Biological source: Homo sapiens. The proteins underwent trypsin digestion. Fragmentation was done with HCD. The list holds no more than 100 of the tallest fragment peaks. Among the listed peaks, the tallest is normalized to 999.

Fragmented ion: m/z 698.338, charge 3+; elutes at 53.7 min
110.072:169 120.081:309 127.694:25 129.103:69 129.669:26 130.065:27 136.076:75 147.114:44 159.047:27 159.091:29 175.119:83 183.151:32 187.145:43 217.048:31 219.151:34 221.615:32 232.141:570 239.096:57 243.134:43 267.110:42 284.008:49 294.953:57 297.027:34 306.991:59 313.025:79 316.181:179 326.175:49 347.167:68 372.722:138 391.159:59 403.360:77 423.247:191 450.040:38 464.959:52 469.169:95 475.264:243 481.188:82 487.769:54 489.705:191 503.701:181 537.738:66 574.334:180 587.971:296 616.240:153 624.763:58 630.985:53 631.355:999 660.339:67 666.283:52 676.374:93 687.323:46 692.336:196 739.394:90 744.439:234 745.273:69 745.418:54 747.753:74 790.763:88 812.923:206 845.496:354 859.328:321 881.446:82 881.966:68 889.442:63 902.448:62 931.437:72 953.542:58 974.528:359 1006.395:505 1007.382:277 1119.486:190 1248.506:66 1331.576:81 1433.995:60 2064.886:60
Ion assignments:
175.12 y1+
232.14 y2+
347.17 y3+
475.26 y4+
574.33 y5+
631.36 y6+
316.18 y6++
744.44 y7+
372.72 y7++
423.25 y8++
974.53 y9+
487.77 y9++
739.39 y13++
812.92 y14++
881.45 y15++
587.97 y15+++
630.99 y16+++
469.17 b4+
616.24 b5+
745.27 b6+
859.33 b7+
1006.40 b8+
503.70 b8++
1119.49 b9+
624.76 b10++
931.44 b16++
666.28 b11-H2O++
692.34 prec-H2O+++
243.13 internal LE
267.11 internal Q(deam)H
391.16 internal FEN
110.07 imm H
120.08 imm F
Candidate: DSQ(deam)HFENFLETIGVKDGR, 99%
Elemental formula: C91H137N25O32
Calculated mass: 2091.9861 Da
Explained intensity: 69%
Backbone bonds with an ion: 16 of 17
Protein: Cerebral cavernous malformations 2 protein (CCM2, Q9BSQ5)
Residues: 361-378
Measured neutral mass: 2091.992 Da
Order taken from the database: D1-S2